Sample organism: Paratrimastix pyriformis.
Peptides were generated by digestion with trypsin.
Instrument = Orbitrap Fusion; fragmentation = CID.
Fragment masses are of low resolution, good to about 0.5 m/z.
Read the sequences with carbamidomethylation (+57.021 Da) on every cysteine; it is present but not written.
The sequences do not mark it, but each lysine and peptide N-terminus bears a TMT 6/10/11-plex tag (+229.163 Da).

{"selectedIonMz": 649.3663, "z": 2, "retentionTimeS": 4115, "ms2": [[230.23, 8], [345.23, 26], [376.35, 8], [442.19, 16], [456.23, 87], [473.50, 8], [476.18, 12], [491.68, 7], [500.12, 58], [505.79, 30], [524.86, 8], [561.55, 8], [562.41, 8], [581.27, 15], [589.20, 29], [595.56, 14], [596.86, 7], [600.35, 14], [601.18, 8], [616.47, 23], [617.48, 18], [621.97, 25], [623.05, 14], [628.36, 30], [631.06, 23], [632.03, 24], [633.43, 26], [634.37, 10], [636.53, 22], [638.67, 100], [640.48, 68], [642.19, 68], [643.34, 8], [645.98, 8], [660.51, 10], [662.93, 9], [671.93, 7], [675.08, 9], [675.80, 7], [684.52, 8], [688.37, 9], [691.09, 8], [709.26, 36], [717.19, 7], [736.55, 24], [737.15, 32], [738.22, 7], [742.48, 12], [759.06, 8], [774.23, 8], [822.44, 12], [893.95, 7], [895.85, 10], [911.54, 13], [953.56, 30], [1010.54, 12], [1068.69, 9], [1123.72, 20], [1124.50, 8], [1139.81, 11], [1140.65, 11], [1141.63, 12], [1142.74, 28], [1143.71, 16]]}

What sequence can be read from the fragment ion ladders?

Taking the precursor at m/z 649.3663 with its charge of 2+, we get a neutral mass of 1296.718 Da.

Start at 19.018 (water plus a proton) and follow the y series from the C-terminus:
y? 581.27: +562.25 = an unassigned stretch
y? 638.67: +57.40 = G
y? 709.26: +70.59 = A
y? 822.44: +113.18 = L/I
y? 953.56: +131.12 = M
Whole peptide (MH+) minus the last y ion: 344.17 = D with the terminal +229.16

For the b series, read from the N-terminus and start from a proton (1.007):
b1 345.23: +344.22 = D with the terminal +229.16
b2 476.18: +130.95 = M
b3 589.20: +113.02 = L/I
b4 660.51: +71.31 = A
b5 717.19: +56.68 = G
b6 774.23: +57.04 = G
b7 911.54: +137.31 = H
b8 1010.54: +99.00 = V
b9 1123.72: +113.18 = L/I
The whole peptide (MH+ - H2O) lies 155.99 above the last b ion, matching R

Spectrum assigned to DMLAGGHVLR (calc. 1296.718 Da). The masses do not tell L from I, so that choice is not read from the ladders.

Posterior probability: 99%
Explained peaks: 345.23 b1; 456.23 b7^2; 476.18 b2; 561.55 a3; 581.27 y5; 589.20 b3; 638.67 y6; 640.48 p-H2O^2; 642.19 b4-H2O; 643.34 b4-H2O+i; 660.51 b4; 709.26 y7; 717.19 b5; 774.23 b6; 822.44 y8; 911.54 b7; 953.56 y9; 1010.54 b8; 1123.72 b9